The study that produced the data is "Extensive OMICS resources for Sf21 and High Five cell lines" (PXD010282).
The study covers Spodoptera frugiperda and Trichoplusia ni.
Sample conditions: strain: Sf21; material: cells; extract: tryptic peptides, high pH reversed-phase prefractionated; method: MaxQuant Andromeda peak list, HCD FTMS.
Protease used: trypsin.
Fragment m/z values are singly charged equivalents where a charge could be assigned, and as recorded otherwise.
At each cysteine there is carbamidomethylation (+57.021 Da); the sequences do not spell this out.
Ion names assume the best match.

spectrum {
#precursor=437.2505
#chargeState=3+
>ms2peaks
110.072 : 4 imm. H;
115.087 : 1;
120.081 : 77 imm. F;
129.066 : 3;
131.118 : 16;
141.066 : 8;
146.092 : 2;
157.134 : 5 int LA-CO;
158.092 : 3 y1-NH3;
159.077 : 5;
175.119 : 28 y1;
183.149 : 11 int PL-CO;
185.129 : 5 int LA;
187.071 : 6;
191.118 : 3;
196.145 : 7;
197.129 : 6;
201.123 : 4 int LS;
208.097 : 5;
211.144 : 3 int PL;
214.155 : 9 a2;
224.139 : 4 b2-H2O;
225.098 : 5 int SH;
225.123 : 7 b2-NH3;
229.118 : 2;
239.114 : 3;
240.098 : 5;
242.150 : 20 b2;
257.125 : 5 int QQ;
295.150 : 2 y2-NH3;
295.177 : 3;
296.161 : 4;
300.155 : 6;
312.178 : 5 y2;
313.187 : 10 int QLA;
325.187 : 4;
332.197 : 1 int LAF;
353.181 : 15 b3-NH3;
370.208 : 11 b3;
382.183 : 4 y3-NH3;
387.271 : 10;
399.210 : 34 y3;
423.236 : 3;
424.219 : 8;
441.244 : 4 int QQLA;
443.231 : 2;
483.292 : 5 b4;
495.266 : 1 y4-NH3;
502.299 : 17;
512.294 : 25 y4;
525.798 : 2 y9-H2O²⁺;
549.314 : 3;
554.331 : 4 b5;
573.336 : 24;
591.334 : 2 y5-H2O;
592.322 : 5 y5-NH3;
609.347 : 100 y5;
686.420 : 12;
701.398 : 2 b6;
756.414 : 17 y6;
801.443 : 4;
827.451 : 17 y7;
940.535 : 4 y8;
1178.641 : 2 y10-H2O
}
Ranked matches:
1. LQQLAFPLSHR, 0.99
Modified residues: none
Elemental formula: C60H96N18O15
Theoretical neutral mass: 1308.7303 Da
Share of listed intensity explained: 73%
Order taken from the database: L1-Q2